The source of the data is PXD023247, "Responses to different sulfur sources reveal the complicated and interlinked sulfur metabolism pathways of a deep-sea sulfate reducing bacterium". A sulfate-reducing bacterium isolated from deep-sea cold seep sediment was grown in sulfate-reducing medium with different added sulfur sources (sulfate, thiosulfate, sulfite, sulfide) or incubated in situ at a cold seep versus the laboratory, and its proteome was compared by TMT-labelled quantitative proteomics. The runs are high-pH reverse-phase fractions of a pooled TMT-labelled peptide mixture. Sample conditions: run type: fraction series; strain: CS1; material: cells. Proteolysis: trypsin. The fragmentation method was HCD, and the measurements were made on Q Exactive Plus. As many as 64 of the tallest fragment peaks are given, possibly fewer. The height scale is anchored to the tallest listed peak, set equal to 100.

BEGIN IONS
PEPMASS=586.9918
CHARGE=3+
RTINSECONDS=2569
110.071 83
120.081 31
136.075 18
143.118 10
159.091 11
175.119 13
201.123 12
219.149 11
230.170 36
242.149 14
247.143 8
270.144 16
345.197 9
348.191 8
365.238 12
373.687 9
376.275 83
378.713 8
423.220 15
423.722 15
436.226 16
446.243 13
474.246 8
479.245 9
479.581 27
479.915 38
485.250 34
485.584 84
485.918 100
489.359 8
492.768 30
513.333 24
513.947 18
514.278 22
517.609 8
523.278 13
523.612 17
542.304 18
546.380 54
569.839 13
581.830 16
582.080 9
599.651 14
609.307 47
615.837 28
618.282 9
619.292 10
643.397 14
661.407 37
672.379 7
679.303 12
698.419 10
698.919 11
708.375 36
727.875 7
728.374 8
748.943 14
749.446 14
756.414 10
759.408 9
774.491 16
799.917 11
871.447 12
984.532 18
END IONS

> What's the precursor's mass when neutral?
The calculation (m/z − 1.00728) × 3 returns 1757.954 Da.

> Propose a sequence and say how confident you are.
AGLSSLFVLDNEHK[+229.1629], probability 0.99

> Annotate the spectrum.
110.07 (Imm-H) | 120.08 (Imm-F) | 230.17 (tag ion) | 242.15 (b3+) | 348.19 (int SLF) | 376.28 (y1+) | 378.71 (y4++) | 436.23 (y5++) | 492.77 (y6++) | 513.33 (y2+) | 542.30 (y7++) | 615.84 (y8++) | 672.38 (y9++) | 756.41 (y4+) | 759.41 (y11++) | 871.45 (y5+) | 984.53 (y6+)

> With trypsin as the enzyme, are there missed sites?
Zero.

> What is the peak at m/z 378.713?
It is y4++ at m/z 378.713: the last 4 residues (NEHK), charge 2+.

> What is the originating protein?
Glycine betaine/L-proline ABC transporter ATP-binding protein (DQK91_00750, A0A6P1ZPP9), residues 303 to 316.

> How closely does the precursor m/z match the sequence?
The calculated m/z equals 586.9911; accordingly, the error equals +1.2 ppm.